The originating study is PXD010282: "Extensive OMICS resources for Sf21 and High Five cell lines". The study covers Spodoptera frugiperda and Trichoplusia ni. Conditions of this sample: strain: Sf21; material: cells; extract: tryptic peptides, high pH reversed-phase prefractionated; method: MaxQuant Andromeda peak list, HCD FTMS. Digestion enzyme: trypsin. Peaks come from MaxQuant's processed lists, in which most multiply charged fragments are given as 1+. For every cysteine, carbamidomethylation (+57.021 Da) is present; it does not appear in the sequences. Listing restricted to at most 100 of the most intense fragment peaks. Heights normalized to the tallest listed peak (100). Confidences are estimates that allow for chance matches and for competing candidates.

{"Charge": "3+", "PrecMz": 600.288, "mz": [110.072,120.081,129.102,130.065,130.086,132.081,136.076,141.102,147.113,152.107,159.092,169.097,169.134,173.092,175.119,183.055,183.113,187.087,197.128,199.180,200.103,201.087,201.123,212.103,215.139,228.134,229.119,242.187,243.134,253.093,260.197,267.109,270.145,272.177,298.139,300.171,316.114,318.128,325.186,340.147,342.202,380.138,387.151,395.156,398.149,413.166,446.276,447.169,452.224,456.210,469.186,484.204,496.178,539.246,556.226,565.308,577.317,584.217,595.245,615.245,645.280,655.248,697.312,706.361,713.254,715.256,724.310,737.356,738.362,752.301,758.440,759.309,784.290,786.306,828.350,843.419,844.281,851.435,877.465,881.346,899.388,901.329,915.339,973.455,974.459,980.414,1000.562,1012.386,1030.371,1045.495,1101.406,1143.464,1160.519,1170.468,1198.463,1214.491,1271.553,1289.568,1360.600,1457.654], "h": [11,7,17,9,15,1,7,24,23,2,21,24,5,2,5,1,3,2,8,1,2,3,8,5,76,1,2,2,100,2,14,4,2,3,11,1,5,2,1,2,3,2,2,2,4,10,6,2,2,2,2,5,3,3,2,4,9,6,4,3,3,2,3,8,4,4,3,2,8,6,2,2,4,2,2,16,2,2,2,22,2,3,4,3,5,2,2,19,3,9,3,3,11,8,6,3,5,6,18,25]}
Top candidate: LEVPAEDAMHEMWLK
Confidence: near certain
Runners-up: n/a
PTMs: none
Elemental formula: C80H123N19O24S2
Bond coverage: 13 of 14
Ion assignments: 243.134 b2; 215.139 a2; 1457.654 y12; 141.102 internal-PA-CO; 169.097 internal-PA; 147.113 y1; 159.092 immonium W; 1360.600 y11; 129.102 y1-H2O; 843.419 y6; 130.086 y1-NH3; 260.197 y2; 110.072 immonium H; 1160.519 y9; 298.139 internal-PAE; 413.166 internal-PAED; 577.317 y4; 1045.495 y8; 197.128 internal-VP; 201.123 internal-EV-CO; 706.361 y5; 446.276 y3; 1289.568 y10; 974.459 y7; 484.204 internal-PAEDA; 1271.553 y10-H2O; 169.134 internal-VP-CO; 316.114 internal-AED; 398.149 internal-MHE; 267.109 internal-HE; 645.280 y10++; 201.087 internal-AE; 342.202 b3; 615.245 internal-PAEDAM; 272.177 internal-WL-CO; 173.092 internal-AE-CO; 469.186 internal-AMHE; 242.187 y2-H2O; 229.119 internal-EV; 318.128 internal-MW; 447.169 internal-EMW; 387.151 internal-AEDA; 380.138 internal-MHE-H2O; 300.171 internal-WL